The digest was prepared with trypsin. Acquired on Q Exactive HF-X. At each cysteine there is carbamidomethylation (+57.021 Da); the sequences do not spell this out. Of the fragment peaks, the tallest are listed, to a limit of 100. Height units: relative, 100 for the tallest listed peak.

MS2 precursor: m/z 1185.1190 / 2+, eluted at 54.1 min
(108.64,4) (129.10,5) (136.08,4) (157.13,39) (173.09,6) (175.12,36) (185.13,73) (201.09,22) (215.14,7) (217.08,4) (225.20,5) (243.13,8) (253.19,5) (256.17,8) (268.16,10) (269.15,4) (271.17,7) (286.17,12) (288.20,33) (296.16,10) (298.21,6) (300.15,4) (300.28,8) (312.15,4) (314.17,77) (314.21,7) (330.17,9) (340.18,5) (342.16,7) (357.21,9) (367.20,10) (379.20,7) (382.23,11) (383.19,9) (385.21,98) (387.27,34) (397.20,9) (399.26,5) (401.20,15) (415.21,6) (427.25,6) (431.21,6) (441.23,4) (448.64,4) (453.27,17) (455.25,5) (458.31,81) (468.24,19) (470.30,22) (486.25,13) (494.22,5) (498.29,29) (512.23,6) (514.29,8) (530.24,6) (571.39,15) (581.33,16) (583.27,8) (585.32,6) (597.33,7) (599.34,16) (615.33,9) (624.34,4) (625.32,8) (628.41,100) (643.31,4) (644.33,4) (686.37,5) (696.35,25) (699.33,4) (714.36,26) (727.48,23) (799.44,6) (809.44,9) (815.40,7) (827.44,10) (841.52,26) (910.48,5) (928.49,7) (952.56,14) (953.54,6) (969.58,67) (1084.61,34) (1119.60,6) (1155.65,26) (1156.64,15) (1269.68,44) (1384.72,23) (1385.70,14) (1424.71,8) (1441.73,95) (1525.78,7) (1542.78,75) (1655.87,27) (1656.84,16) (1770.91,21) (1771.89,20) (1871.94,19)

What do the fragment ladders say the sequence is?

The precursor has m/z 1185.1190 and charge 2+, which gives a neutral mass of 2368.223 Da.

y series (read from the C-terminus; start 19.018, water plus a proton):
y1 175.12: +156.10 = R
y2 288.20: +113.08 = L/I
y3 387.27: +99.07 = V
y4 458.31: +71.04 = A
y5 571.39: +113.08 = L/I
y6 628.41: +57.02 = G
y7 727.48: +99.07 = V
y8 841.52: +114.04 = N
y9 969.58: +128.06 = Q
y10 1084.61: +115.03 = D
y11 1155.65: +71.04 = A
y12 1269.68: +114.03 = N
y13 1384.72: +115.04 = D
y14 1441.73: +57.01 = G
y15 1542.78: +101.05 = T
y16 1655.87: +113.09 = L/I
y18 1871.94: +216.07 = a gap that could be D + T, or E + S
The last y ion falls 497.29 short of MH+, which corresponds to an open gap

Beginning at a proton (1.007), read the b ions from the N-terminus:
b2 185.13: +184.12 = a gap that could be A + L/I
b3 314.17: +129.04 = E
b4 385.21: +71.04 = A
b5 498.29: +113.08 = L/I
b6 599.34: +101.05 = T
b7 714.36: +115.02 = a gap consistent with D
b9 928.49: +214.13 = a gap that could be L/I + T

Partial sequence: [184.12 Da]EALT[115.02 Da]LTGDNADQNVGLAVLR. Leu and Ile weigh the same, so both are written L.

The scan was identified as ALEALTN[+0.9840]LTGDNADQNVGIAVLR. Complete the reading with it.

AL accounts for the 184.12 gap (calc. 184.121).
N[+0.9840] accounts for the 115.02 gap (calc. 115.027).
Calculated mass 2368.223 Da; observed 2368.223 Da.

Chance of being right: 0.99
Annotated peaks: {"a2": 157.13, "int. EA-CO": 173.09, "y1": 175.12, "b2": 185.13, "int. EA": 201.09, "int. LT": 215.14, "int. TN[+0.9840]": 217.08, "int. LE": 243.13, "y2-NH3": 271.17, "a3": 286.17, "y2": 288.20, "b3-H2O": 296.16, "int. LTN[+0.9840]-H2O": 312.15, "b3": 314.17, "int. LTN[+0.9840]": 330.17, "a4": 357.21, "b4-H2O": 367.20, "b4": 385.21, "y3": 387.27, "int. ALTN[+0.9840]": 401.20, "int. LEAL": 427.25, "int. TN[+0.9840]LT": 431.21, "y4": 458.31, "a5": 470.30, "b5": 498.29, "y5": 571.39, "b6-H2O": 581.33, "b6": 599.34, "y6": 628.41, "a7": 686.37, "b7-H2O": 696.35, "b7": 714.36, "y7": 727.48, "b8-H2O": 809.44, "y8": 841.52, "b9-H2O": 910.48, "b9": 928.49, "y9-NH3": 952.56, "y9": 969.58, "y10": 1084.61, "y11": 1155.65, "y12": 1269.68, "y13": 1384.72, "y14-NH3": 1424.71, "y14": 1441.73, "y15": 1542.78, "y16": 1655.87, "y18": 1871.94}